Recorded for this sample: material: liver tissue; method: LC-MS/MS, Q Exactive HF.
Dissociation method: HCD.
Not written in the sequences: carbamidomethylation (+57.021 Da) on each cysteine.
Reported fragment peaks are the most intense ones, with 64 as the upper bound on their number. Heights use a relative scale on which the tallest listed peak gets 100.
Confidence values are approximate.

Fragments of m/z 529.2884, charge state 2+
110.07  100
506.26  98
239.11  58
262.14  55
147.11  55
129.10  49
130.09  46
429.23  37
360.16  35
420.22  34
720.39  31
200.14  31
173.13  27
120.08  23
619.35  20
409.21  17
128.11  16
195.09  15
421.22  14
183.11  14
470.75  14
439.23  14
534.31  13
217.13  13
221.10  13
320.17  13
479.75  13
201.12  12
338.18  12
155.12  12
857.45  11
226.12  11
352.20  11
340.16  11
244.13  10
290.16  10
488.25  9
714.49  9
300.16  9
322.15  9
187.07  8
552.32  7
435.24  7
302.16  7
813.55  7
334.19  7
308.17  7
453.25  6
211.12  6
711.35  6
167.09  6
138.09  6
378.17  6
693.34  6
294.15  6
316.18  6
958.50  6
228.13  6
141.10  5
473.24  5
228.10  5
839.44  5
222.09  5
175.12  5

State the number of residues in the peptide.
9 residues long.

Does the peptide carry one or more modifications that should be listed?
No reportable modification.

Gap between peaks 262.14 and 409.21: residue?
The separation is 147.07, consistent with phenylalanine (F) at residue mass 147.07.

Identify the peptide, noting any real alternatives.
VTHTLPFDK (confidence 99%)

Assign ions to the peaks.
110.07 imm(H); 120.08 imm(F); 129.10 y1-H2O; 130.09 y1-NH3; 147.11 y1; 173.13 a2; 183.11 b2-H2O; 201.12 b2; 211.12 int TH-CO; 221.10 int TH-H2O; 239.11 int TH; 244.13 y2-H2O; 262.14 y2; 316.18 b6-H2O²⁺; 320.17 b3-H2O; 322.15 int THT-H2O; 334.19 int HTL-H2O; 338.18 b3; 340.16 int THT; 352.20 int HTL; 360.16 int PFD; 409.21 y3; 420.22 y7-H2O²⁺; 421.22 b4-H2O; 429.23 y7²⁺; 439.23 b4; 453.25 int THTL; 470.75 y8-H2O²⁺; 473.24 int LPFD; 479.75 y8²⁺; 488.25 y4-H2O; 506.26 y4; 534.31 b5-H2O; 552.32 b5; 619.35 y5; 720.39 y6; 839.44 y7-H2O; 857.45 y7; 958.50 y8

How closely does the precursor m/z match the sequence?
The m/z calculates to 529.2875, so the error is +1.7 ppm.

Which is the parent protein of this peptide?
All-trans-retinol dehydrogenase [NAD(+)] ADH4 (ADH4, P08319), residues 352 to 360.

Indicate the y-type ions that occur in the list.
y1, y2, y3, y4, y5, y6, y7 and y8.

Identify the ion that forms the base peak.
The peak at m/z 110.07 is assigned to imm(H), which represents the immonium ion of histidine.